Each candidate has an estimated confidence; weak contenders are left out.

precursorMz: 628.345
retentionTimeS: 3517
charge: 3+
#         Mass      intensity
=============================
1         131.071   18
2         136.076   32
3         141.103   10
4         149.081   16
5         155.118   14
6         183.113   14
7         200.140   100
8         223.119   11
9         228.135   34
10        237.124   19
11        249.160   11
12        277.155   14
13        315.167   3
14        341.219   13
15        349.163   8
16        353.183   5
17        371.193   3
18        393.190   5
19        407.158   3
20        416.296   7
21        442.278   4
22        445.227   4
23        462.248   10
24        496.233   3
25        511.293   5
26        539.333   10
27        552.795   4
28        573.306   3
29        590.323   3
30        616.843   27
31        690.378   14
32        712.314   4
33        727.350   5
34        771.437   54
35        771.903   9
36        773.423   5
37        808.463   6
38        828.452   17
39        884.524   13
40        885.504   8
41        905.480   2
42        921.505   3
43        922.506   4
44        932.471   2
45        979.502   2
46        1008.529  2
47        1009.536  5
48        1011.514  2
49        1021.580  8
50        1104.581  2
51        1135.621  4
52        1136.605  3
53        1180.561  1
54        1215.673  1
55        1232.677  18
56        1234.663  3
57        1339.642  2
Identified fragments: 416.30 y3 | 771.44 y6 | 884.52 y7 | 1021.58 y8 | 511.29 y8++ | 1135.62 y9 | 1232.68 y10 | 616.84 y10++ | 690.38 y11++ | 771.90 y12++ | 828.45 y13++ | 228.14 b2 | 341.22 b3 | 200.14 a2 | 249.16 int. LY-CO | 277.16 int. LY | 349.16 int. PNH | 462.25 int. PNHL | 496.23 int. FPNH | 136.08 immonium Y
Candidate peptides:
1) NILYFPNHLPEELRK (99%)
PTMs: none; Calculated monoisotopic mass: 1882.0101 Da; Bond coverage: 9 of 14; From protein: Cytoadherence linked asexual protein 9 (PF3D7_0935800, Q8I2G2); Residues: 1128-1142; Species: Plasmodium falciparum

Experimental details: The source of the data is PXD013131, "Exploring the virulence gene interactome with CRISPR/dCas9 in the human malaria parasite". The specimen is from Plasmodium falciparum 3D7. The study identifies proteins associated with var virulence gene regulatory elements in Plasmodium falciparum by targeting a tagged, catalytically inactive Cas9 to var promoters or introns, cross-linking, and immunoprecipitating chromatin for label-free proteomics. A non-targeted dCas9 strain served as background control, with replicate immunoprecipitations per strain. Conditions of this sample: strain: 3D7. The proteins had been digested by trypsin. Instrument: Q Exactive HF-X (fragmentation by HCD).